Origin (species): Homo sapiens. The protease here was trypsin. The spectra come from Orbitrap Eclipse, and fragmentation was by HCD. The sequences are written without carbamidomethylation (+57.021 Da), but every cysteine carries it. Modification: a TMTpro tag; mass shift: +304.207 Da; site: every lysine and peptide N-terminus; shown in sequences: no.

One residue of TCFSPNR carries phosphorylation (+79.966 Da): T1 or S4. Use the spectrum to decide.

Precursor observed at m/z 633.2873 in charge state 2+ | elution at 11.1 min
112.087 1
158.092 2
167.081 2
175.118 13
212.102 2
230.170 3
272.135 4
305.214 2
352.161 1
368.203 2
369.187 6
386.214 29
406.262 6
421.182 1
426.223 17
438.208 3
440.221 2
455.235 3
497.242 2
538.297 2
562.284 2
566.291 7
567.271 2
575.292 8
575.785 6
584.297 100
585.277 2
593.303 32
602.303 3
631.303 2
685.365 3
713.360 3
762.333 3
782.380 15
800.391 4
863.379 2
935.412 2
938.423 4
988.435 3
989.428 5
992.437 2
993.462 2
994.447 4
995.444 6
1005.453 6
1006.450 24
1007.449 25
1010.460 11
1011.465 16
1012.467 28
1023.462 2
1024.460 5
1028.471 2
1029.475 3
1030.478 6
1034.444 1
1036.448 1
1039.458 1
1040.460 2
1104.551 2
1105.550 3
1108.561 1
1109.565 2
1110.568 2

What is seen for b1 at 406.262, b2 at 566.291 and b3 at 713.360 fits S4 and does not fit T1. Result: site S4, TCFS(ph)PNR.

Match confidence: 0.99
Peak labels: 584.297 p-H3PO4++, 386.214 y3, 782.380 b4-H3PO4, 175.118 y1, 566.291 b2, 369.187 y3-NH3, 406.262 b1, 272.135 y2-NH3, 713.360 b3, 762.333 y6-H3PO4, 685.365 a3, 602.303 y5-H3PO4, 455.235 y4-H3PO4, 212.102 internal-PN, 368.203 y3-H2O, 158.092 y1-NH3, 538.297 a2, 305.214 whole tag, 112.087 imm(R-NH3)